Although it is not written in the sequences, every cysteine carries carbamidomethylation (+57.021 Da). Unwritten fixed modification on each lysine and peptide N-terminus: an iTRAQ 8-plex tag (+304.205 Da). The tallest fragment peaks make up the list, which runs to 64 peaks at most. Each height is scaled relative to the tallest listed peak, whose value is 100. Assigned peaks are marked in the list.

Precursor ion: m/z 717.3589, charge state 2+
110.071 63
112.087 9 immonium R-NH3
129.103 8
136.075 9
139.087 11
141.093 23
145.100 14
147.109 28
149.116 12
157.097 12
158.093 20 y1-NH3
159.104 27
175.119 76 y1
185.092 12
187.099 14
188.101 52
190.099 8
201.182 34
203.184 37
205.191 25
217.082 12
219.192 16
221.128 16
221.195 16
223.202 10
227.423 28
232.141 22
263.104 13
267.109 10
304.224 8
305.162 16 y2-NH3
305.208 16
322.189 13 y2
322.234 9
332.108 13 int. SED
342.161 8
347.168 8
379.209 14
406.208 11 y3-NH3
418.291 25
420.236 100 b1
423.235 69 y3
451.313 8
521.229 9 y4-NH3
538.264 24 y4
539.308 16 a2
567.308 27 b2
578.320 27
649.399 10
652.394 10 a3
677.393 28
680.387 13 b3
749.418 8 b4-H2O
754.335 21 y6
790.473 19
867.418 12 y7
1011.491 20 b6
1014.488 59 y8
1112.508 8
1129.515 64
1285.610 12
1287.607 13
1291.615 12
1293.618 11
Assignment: DFLSEDTFR (confidence 99%)
Mods: only the fixed ones
Calculated monoisotopic mass: 1432.7141 Da
Mass error: -7.6 ppm
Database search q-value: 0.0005
From protein: Aminopeptidase (ERAP2, A0A452F430)
Neutral mass: 1432.703 Da

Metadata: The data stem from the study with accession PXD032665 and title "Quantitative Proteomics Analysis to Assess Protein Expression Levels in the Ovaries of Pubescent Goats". The biological material was derived from Capra hircus. The sample: strain: Anhui white goat; material: ovary; itraq mix: prepubertal and pubertal ovaries. The peptides come from proteins digested with trypsin. Data were collected on Q Exactive HF.